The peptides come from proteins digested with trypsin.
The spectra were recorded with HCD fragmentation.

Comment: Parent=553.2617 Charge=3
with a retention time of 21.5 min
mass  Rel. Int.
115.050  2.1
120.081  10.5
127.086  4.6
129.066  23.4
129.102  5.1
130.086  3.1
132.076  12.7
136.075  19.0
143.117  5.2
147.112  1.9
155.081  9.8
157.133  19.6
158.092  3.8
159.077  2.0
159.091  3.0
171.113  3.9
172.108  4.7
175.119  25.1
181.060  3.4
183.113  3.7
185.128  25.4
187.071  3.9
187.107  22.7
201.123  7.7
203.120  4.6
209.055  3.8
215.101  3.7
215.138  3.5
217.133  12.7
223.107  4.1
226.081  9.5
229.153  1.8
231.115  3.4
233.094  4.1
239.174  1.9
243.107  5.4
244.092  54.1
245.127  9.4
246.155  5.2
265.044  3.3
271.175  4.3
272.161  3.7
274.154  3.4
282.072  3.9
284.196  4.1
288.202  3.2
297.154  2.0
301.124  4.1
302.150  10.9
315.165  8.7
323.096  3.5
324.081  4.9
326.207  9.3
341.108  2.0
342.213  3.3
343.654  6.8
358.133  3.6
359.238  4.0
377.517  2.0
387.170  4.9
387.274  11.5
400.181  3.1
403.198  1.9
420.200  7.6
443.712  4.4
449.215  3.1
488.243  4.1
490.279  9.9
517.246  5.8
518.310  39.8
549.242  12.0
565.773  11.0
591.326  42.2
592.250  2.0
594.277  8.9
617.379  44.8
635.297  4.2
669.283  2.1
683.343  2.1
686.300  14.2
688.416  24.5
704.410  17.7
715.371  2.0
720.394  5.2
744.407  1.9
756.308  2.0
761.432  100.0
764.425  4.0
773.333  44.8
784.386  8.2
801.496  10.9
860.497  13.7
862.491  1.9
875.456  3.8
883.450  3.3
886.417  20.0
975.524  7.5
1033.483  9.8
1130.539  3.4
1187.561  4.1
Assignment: NQDLGPFISHEMNR (very high)
Modifications: none | Calculated mass: 1656.7678 Da | Error: -2.8 ppm | Intensity explained: 24% | Bond coverage: 11 of 13 | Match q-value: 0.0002
Annotated peaks:
ion	m/z
imm(F)	120.081
y(1)-NH3	158.092
y(1)	175.119
b(2)-NH3	226.081
b(2)	243.107
internal-GPF	302.150
b(3)-NH3	341.108
y(5)++	343.654
b(3)	358.133
y(6)++	387.170
y(3)	420.200
y(7)++	443.712
y(8)++	517.246
y(4)	549.242
y(9)++	565.773
y(10)++	594.277
y(5)	686.300
y(6)-NH3	756.308
y(6)	773.333
y(7)	886.417
y(8)	1033.483
y(9)	1130.539
y(10)	1187.561
Looks chimeric with: GADVGITMIAR (2+), giving b(2) 129.066, b(3) 244.092, y(2) 246.155, y(3) 359.238, b(5) 400.181, y(4) 490.279, y(5) 591.326, y(6) 704.410, y(7) 761.432, y(8) 860.497, y(9) 975.524